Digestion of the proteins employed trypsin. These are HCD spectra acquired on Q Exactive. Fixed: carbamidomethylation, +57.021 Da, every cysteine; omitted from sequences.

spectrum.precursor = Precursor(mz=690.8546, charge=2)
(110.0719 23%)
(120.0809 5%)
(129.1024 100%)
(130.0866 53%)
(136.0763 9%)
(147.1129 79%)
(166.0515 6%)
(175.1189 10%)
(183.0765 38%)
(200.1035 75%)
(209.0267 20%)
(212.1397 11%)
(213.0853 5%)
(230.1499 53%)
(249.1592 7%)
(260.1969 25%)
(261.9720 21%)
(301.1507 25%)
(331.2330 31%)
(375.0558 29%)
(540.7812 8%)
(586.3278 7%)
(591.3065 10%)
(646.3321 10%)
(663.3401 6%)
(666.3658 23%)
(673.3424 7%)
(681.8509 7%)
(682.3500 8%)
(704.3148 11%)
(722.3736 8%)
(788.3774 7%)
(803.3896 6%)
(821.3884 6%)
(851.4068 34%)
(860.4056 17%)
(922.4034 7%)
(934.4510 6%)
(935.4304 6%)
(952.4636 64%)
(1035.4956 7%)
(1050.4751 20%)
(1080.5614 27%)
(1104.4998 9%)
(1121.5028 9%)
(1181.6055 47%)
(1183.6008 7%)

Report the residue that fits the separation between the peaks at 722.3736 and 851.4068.
Gap of 129.0332 observed, consistent with residue mass 129.0426 for glutamate (E).

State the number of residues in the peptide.
Length: 12 residues.

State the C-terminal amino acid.
Lysine [K].

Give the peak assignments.
y1 +K (147.11), y2 +I (260.20), y3 +A (331.23), y6 +EFD (722.37), y7 +E (851.41), y8 +T (952.46), y9 +K (1080.56), y9 2+ (540.78), y10 +T (1181.61), y10 2+ (591.31), b2 +AQ (200.10), b3 +T (301.15), b7 (788.38), b9 +FD (1050.48), b10 +A (1121.50), y1-H2O (129.10), y1-NH3 (130.09), y8-H2O (934.45), y11-H2O 2+ (646.33), b2-NH3 (183.08), prec-H2O 2+ (681.85), TK-H2O internal (212.14), TK internal (230.15), F immonium (120.08), prec-H2O 2+ 13C (682.35)

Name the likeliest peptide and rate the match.
AQTKTEEFDAIK
Confidence in the match: 99%

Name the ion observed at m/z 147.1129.
m/z 147.1129 is labelled y1, which refers to the last residue (K), charge 1+.